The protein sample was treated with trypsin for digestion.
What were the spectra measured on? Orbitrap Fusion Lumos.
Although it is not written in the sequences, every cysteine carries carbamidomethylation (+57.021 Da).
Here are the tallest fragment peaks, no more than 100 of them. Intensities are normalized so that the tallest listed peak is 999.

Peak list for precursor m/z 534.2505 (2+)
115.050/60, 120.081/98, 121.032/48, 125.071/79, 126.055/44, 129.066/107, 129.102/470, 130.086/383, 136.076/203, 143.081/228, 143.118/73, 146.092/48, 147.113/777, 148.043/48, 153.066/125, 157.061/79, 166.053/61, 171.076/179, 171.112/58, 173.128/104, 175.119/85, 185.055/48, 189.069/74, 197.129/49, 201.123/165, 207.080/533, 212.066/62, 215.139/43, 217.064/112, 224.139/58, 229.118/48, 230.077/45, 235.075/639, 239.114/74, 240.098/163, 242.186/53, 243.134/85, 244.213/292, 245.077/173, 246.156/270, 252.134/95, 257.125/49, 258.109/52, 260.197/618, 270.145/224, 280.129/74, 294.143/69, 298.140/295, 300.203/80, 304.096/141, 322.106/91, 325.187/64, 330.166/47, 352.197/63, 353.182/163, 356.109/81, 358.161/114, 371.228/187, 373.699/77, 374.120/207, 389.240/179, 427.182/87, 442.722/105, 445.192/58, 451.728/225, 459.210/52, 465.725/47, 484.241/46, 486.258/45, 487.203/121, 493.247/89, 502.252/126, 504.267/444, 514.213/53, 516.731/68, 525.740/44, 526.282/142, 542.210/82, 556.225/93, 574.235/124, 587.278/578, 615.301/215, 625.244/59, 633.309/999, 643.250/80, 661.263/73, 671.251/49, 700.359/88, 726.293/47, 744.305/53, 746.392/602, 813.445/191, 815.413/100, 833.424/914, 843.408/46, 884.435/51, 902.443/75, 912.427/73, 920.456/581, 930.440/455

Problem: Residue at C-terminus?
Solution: The residue is lysine (K).

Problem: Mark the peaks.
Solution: {"y_1": 147.113, "y_2": 260.197, "y_3": 389.240, "y_4": 504.267, "y_5": 633.309, "y_6": 746.392, "y_6++": 373.699, "y_7": 833.424, "y_8": 920.456, "b_2": 235.075, "b_3": 322.106, "y_1-H2O": 129.102, "y_1-NH3": 130.086, "y_2-H2O": 242.186, "y_3-H2O": 371.228, "y_4-H2O": 486.258, "y_5-H2O": 615.301, "y_7-H2O": 815.413, "y_8-H2O": 902.443, "y_8-H2O++": 451.728, "b_2-CH4SO": 171.076, "b_2-H2O": 217.064, "b_3-CH4SO": 258.109, "b_3-H2O": 304.096, "b_7-CH4SO": 744.305, "a_2": 207.080, "prec-CH4SO++": 502.252, "prec-NH3++": 525.740, "internal SL-CO": 173.128, "internal SL": 201.123, "internal LE-CO": 215.139, "internal LE": 243.134, "internal ED": 245.077, "internal SLE": 330.166, "internal EDE-H2O": 356.109, "internal LED": 358.161, "internal EDE": 374.120, "internal SLED": 445.192, "internal LEDE": 487.203}

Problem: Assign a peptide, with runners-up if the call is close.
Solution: M[+15.9949]SSLEDEIK
Confidence: 0.99

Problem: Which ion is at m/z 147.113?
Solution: The peak at m/z 147.113 is the ion y_1, which here means the last residue (K), charge 1+.

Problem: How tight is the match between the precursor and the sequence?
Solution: The m/z should be 534.2499 in theory, so the error is +1.1 ppm.